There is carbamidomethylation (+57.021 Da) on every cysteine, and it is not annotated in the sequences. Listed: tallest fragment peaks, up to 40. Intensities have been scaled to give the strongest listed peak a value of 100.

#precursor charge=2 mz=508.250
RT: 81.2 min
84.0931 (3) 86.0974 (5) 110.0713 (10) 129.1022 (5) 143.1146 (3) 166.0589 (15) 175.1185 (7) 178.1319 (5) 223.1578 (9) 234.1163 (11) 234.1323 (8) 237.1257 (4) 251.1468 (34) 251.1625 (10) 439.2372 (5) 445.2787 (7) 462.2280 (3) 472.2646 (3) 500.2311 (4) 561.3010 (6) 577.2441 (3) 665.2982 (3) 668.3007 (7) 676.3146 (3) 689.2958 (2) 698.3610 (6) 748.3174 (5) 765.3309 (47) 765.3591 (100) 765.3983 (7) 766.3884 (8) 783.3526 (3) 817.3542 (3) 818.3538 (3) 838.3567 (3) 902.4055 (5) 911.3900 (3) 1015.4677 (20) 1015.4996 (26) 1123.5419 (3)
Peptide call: IHPNDTYR - confident, 98%
Modifications: none
Chemical formula: C44H66N14O14
Intensity explained: 51%
From protein: tRNA dimethylallyltransferase (miaA, O25961)
Species: Helicobacter pylori
Precursor neutral mass: 1014.485 Da
Order not fixed by the main ion series: N4-D5, T6-Y7
Ions assigned:
| m/z | ion |
|---|---|
| 86.10 | imm. L/I |
| 110.07 | imm. H |
| 175.12 | y1 |
| 223.16 | a2 |
| 251.15 | b2 |
| 439.24 | y3 |
| 668.30 | y5 |
| 748.32 | y6-NH3 |
| 765.36 | y6 |
| 902.41 | y7 |
| 1015.50 | p |

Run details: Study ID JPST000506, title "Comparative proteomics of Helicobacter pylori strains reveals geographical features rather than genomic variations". The proteins were cleaved with trypsin.